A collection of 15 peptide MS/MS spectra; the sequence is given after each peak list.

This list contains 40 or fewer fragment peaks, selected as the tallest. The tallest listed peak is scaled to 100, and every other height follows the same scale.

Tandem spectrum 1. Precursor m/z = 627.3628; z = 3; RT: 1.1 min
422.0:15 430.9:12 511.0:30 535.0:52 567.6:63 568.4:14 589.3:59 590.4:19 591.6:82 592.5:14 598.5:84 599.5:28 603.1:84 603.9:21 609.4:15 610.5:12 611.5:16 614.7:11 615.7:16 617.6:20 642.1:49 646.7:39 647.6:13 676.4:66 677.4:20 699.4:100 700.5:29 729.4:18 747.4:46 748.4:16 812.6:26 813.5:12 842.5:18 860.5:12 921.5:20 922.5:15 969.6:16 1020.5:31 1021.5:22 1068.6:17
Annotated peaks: y5 at 598.5, y6 +T at 699.4, y7 +I at 812.6, y16+++ at 589.3, b9 at 969.6, b10 +V at 1068.6, b10++ at 535.0, b11++ +I at 591.6, b12++ +T at 642.1, b6-NH3 at 609.4, y5 13C at 599.5, y6 13C at 700.5, y7 13C at 813.5
Proposed peptides:
1) DLTKPATLEVITPVQVR, 0.90

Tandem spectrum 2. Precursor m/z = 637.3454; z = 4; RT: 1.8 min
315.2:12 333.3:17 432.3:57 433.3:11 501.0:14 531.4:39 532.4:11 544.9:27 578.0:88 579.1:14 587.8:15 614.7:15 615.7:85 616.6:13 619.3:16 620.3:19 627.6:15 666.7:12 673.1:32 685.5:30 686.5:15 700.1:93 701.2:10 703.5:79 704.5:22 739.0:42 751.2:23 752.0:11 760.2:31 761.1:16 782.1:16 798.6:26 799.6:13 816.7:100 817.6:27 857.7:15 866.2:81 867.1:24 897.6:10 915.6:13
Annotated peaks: y3 +EGK at 333.3, y4 +V at 432.3, y5 +V at 531.4, y7 +AT at 703.5, y9 +VL at 915.6, b14++ at 760.2, b16++ +IV at 866.2, y3-H2O at 315.2, y7-H2O at 685.5, y9-H2O at 897.6, b14-H2O++ at 751.2, y8-H2O or y16-H2O++ at 798.6, b15++ or y8 at 816.7, y4 13C at 433.3, y5 13C at 532.4, y7-H2O 13C at 686.5, y7 13C at 704.5
Proposed peptides:
1) TM[+15.9949]VDDLKNQLGSTVIVLATVVEGK, 0.99

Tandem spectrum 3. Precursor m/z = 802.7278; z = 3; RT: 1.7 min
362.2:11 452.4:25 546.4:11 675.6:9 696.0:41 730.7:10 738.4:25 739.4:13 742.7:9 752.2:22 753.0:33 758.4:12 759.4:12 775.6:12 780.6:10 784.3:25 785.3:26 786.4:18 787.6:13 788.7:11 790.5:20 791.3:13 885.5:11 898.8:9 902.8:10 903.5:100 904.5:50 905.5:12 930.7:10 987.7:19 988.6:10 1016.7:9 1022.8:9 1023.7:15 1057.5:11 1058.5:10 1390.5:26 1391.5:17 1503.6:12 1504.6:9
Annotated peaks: y3 +NTK at 362.2, y5 +IA at 546.4, y8 +PFL at 903.5, y8++ at 452.4, y9 +L at 1016.7, y12++ +FDA at 675.6, b11 at 1057.5, b14 +FDA at 1390.5, b14++ at 696.0, b15 +L at 1503.6, b15++ at 752.2, b19++ at 987.7, y8-H2O at 885.5, a8 at 758.4, y8 13C at 904.5, b14 13C at 1391.5, b15 13C at 1504.6
Proposed peptides:
1) GGLENEDADGVFDALPFLIANTK, 0.90

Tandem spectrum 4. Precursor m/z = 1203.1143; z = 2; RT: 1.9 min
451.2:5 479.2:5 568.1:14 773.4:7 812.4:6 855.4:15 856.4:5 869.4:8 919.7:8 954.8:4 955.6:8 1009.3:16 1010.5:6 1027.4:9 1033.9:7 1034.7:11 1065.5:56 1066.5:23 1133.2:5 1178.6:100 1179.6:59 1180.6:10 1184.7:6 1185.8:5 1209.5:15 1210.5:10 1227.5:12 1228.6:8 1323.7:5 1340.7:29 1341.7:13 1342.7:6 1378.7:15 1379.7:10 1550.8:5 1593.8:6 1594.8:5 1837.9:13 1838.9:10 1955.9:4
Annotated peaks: y3 +YIR at 451.2, y6 +SWM at 855.4, y8 +PI at 1065.5, y9 +L at 1178.6, y11 +SI at 1378.7, y14 +GSA at 1593.8, y16 +PF at 1837.9, y16++ at 919.7, y17++ +A at 954.8, y19++ +SA at 1033.9, b7 at 568.1, b9 +PF at 812.4, b10 +G at 869.4, b12 +SA at 1027.4, b14 +SI at 1227.5, b15 +L at 1340.7, b17 +PI at 1550.8, b6-H2O at 479.2, b12-H2O at 1009.3, b14-H2O at 1209.5, b15-NH3 at 1323.7, y6 13C at 856.4, y8 13C at 1066.5, y9 13C at 1179.6, b14 13C at 1228.6, b15 13C at 1341.7, y11 13C at 1379.7, y14 13C at 1594.8, y16 13C at 1838.9
Proposed peptides:
1) [-17.0265]-QGAVSAAPFGSASILPISWMYIR, 0.90

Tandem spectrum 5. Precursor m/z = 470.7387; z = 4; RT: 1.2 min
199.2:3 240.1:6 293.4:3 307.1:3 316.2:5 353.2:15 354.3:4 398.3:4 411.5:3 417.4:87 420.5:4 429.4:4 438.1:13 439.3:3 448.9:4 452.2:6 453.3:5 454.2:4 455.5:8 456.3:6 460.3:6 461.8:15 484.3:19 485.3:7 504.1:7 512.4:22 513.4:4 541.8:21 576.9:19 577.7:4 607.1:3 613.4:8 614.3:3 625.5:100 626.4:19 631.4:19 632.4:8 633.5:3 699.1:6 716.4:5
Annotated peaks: y8++ at 512.4, y9++ +E at 576.9, y10++ +P at 625.5, y10+++ at 417.4, y11++ +F at 699.1, y13+++ +II at 541.8, b4 at 484.3, b5 +F at 631.4, b2-H2O at 240.1, b3-H2O at 353.2, b5-H2O at 613.4, b4 13C at 485.3
Proposed peptides:
1) EQIIFPEIDYDKVDR, 0.99

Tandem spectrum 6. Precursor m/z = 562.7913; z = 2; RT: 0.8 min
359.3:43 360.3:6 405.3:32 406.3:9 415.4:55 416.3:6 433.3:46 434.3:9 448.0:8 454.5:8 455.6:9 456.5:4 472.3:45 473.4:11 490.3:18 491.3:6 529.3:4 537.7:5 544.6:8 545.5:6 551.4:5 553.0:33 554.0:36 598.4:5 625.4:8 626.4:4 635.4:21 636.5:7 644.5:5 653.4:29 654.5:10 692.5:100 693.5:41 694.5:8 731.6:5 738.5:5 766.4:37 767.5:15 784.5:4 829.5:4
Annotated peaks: y3 +PSR at 359.3, y4 +L at 472.3, y5 +Y at 635.4, y6 +G at 692.5, y7 +H at 829.5, y7++ at 415.4, b4 at 433.3, b5 +G at 490.3, b6 +Y at 653.4, b7 +L at 766.4, a4 at 405.3, a6 at 625.4, a7 at 738.5, precursor-H2O++ at 554.0, y3 13C at 360.3, b4 13C at 434.3, y4 13C at 473.4, b5 13C at 491.3, y5 13C at 636.5, b6 13C at 654.5, y6 13C at 693.5, b7 13C at 767.5
Proposed peptides:
1) [-17.0265]-QALHGYLPSR, 0.99

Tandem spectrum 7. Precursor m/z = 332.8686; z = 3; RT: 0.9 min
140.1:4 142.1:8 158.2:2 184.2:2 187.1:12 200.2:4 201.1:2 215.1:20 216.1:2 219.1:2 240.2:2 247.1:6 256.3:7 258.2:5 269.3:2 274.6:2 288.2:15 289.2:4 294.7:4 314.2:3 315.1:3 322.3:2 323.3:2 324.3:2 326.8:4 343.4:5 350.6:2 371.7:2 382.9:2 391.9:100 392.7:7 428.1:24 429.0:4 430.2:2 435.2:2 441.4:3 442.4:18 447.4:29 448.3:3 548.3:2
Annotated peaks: y2 +FR at 322.3, y4++ +LL at 274.6, y5++ +H at 343.4, y6++ +P at 391.9, y7++ +T at 442.4, b2 +IT at 215.1, a2 at 187.1
Proposed peptides:
1) ITPHLLFR, 0.99

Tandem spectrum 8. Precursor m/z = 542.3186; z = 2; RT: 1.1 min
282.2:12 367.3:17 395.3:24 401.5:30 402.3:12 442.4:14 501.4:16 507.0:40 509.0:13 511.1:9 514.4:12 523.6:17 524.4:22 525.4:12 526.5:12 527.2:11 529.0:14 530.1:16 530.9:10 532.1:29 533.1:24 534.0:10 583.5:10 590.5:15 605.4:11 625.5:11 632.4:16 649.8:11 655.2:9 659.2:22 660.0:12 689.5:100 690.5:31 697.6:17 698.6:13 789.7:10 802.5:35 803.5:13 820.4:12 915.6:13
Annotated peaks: y3 +NIR at 402.3, y4 +V at 501.4, y5 +M at 632.4, y6 +G at 689.5, y7 +L at 802.5, y8 +L at 915.6, y9++ +P at 507.0, b3 +APL at 282.2, b4 +L at 395.3, b6 +GM at 583.5, a4 at 367.3, y6 13C at 690.5, y7 13C at 803.5
Proposed peptides:
1) APLLGMVNIR, 0.99

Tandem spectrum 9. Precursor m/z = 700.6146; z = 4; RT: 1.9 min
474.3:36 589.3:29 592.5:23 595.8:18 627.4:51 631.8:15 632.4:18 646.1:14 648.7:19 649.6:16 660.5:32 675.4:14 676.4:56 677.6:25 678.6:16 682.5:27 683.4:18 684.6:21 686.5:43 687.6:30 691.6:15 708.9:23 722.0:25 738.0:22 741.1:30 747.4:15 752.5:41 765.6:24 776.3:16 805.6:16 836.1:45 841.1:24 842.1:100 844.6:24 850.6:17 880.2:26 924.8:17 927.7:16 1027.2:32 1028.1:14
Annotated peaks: y4 at 474.3, y5 +D at 589.3, y6 +S at 676.4, y7 +A at 747.4, y12++ at 660.5, y14++ +IA at 752.5, y16++ +AI at 844.6, y17++ +A at 880.2, y25+++ at 842.1, b6 at 686.5, b15++ at 741.1, b16++ +E at 805.6, b17++ +A at 841.1, b20++ +KDE at 1027.2
Proposed peptides:
1) YIPQAIAQGVAAIIAEAKDEASDGEIR, 0.90

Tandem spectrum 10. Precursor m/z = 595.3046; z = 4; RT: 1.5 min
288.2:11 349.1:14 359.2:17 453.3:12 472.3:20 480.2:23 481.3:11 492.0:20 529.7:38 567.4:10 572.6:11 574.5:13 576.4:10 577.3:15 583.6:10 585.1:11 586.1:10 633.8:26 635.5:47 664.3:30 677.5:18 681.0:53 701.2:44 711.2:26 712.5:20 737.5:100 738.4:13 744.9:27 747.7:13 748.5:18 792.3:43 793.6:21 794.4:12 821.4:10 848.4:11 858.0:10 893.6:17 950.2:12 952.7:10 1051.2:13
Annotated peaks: y3 +AMK at 349.1, y4 +M at 480.2, y6 +AL at 664.3, y7 +Q at 792.3, b12++ at 681.0, b13++ +L at 737.5, b13+++ at 492.0, b14+++ +L at 529.7, b15++ +Q at 858.0, b15+++ at 572.6, b16++ +A at 893.6, b17++ +L at 950.2, b17+++ at 633.8, b18+++ +M at 677.5, b19++ +A at 1051.2, b19+++ at 701.2, b20+++ +M at 744.9, b4 or y8++ at 453.3
Proposed peptides:
1) HITTDYKDETGVLLQALMAMK, 0.99

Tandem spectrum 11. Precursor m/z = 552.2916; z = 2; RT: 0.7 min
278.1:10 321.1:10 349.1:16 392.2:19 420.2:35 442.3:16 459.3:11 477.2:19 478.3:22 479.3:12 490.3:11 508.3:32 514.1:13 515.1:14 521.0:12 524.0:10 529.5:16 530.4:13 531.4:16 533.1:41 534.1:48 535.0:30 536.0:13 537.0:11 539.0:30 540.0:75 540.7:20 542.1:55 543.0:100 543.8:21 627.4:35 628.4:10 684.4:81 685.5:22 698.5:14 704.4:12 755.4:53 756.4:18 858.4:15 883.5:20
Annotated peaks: y5 at 627.4, y6 +G at 684.4, y7 +A at 755.4, y9 +GA at 883.5, y9++ at 442.3, y10++ +Y at 524.0, b3 +GYG at 278.1, b4 +A at 349.1, b5 +A at 420.2, b6 +G at 477.2, a4 at 321.1, a5 at 392.2, precursor-H2O++ at 543.0, y5 13C at 628.4, y6 13C at 685.5, y7 13C at 756.4
Proposed peptides:
1) GYGAAGPIIER, 0.99

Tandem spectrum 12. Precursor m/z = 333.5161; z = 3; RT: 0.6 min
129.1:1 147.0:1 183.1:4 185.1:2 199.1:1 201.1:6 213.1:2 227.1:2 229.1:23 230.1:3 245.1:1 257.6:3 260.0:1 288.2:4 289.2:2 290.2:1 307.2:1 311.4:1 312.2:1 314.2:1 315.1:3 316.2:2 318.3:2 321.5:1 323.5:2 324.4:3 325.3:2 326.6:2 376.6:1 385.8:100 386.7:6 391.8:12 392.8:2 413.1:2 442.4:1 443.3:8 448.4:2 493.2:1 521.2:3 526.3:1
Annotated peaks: y6++ at 385.8, y7++ +D at 443.3, b2 +LD at 229.1, a2 at 201.1
Proposed peptides:
1) LDPFITHR, 0.99

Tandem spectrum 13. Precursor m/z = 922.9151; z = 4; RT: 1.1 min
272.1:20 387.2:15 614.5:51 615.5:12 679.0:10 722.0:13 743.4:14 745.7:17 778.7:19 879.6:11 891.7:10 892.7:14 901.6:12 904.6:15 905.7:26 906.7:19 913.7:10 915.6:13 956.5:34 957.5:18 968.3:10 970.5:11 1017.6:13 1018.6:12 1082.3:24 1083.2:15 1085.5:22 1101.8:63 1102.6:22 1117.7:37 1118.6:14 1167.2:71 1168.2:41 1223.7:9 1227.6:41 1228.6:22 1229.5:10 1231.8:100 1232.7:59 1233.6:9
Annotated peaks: y2 +PR at 272.1, y3 +D at 387.2, y6 +EQV at 743.4, y8 +SA at 901.6, y11 +PND at 1227.6, y12++ +E at 679.0, b17++ at 968.3, b18++ +V at 1017.6, b19++ +E at 1082.3, b20++ +A at 1117.7, b21++ +V at 1167.2, b22++ +E at 1231.8, y5 or y11++ at 614.5, y11 13C at 1228.6
Proposed peptides:
1) TPEGQAPEEIIMDQHEEVEAVEPNDSAEQVDPR, 0.90

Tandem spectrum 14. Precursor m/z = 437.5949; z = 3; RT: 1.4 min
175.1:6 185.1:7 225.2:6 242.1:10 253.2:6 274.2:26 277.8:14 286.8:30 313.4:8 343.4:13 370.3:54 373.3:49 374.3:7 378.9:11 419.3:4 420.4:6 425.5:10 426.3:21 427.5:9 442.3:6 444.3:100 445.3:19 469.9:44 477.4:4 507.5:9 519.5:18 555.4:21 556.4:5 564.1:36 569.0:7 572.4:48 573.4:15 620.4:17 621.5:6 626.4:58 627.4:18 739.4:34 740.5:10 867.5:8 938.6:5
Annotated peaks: y1 +R at 175.1, y2 +V at 274.2, y3 +V at 373.3, y4 +A at 444.3, y5 +Q at 572.4, y5++ at 286.8, y6++ +L at 343.4, y7++ +A at 378.9, y9++ +QE at 507.5, y10++ +L at 564.1, y11++ +L at 620.4, b2 +AL at 185.1, b4 +LQ at 426.3, b5 +E at 555.4, b6 +A at 626.4, b7 +L at 739.4, b7++ at 370.3, b8 +Q at 867.5, b9 +A at 938.6, b9++ at 469.9, b10++ +V at 519.5, b11++ +V at 569.0, b8-H2O++ at 425.5, y3 13C at 374.3, y4 13C at 445.3, b5 13C at 556.4, y5 13C at 573.4, b6 13C at 627.4, b7 13C at 740.5
Proposed peptides:
1) ALLQEALQAVVR, 0.99

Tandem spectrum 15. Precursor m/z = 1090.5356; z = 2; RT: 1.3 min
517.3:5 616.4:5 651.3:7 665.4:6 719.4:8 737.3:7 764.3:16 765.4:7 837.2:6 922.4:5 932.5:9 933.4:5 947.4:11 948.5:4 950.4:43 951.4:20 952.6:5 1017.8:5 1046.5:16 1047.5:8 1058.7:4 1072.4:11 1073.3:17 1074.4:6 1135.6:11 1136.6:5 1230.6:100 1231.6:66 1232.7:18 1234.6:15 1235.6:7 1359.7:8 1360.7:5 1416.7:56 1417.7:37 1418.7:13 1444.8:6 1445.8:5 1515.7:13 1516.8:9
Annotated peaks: y5 at 517.3, y6 +V at 616.4, y10 at 1046.5, y12 +PS at 1230.6, y13 +E at 1359.7, y14 +G at 1416.7, y15 +V at 1515.7, b5 at 665.4, b6 +V at 764.3, b8 +GE at 950.4, b8-H2O at 932.5, a8 at 922.4, b6 13C at 765.4, b8 13C at 951.4, y12 13C at 1231.6, y13 13C at 1360.7, y14 13C at 1417.7, y15 13C at 1516.8
Proposed peptides:
1) LDYC[+57.0215]LVGEPSSTEIVGDVVK, 0.90

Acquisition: Digest: trypsin. Measurements were performed with LTQ Orbitrap Velos as the instrument. MS2 resolution: low (0.5 m/z tolerance).